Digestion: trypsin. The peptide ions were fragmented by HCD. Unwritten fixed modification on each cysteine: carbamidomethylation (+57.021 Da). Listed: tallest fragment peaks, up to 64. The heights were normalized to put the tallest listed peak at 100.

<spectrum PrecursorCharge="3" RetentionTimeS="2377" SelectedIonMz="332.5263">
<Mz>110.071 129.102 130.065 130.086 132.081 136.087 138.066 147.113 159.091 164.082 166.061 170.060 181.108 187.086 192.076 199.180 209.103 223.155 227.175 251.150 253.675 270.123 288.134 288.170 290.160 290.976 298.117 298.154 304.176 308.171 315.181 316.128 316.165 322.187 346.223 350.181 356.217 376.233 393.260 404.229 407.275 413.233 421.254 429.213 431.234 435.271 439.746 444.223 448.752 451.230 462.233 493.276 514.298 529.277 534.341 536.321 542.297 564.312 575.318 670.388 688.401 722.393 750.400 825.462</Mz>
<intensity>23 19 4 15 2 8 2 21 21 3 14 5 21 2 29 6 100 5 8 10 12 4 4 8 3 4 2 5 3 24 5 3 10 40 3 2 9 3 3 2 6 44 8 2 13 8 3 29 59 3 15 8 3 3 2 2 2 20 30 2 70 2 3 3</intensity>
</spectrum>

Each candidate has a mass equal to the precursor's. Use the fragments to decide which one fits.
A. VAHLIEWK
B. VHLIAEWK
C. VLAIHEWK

Which one? A, VAHLIEWK.

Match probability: 99%
Annotation: immonium H (110.071), y1-H2O (129.102), y1-NH3 (130.086), y1 (147.113), immonium W (159.091), int AH-CO (181.108), int LI-CO (199.180), int AH (209.103), int HL-CO (223.155), int LI (227.175), int HL (251.150), int EW-CO (288.134), b3-H2O (290.160), int EW-H2O (298.117), b3 (308.171), y2-H2O (315.181), int EW (316.128), y2-NH3 (316.165), int AHL (322.187), int LIE (356.217), a4 (393.260), y6-H2O^2 (404.229), y6^2 (413.233), b4 (421.254), int IEW (429.213), int AHLI (435.271), y7-H2O^2 (439.746), y3-H2O (444.223), y7^2 (448.752), y3 (462.233), int HLIE (493.276), b5 (534.341), int LIEW (542.297), y4 (575.318), y5-H2O (670.388), y5 (688.401), y6 (825.462)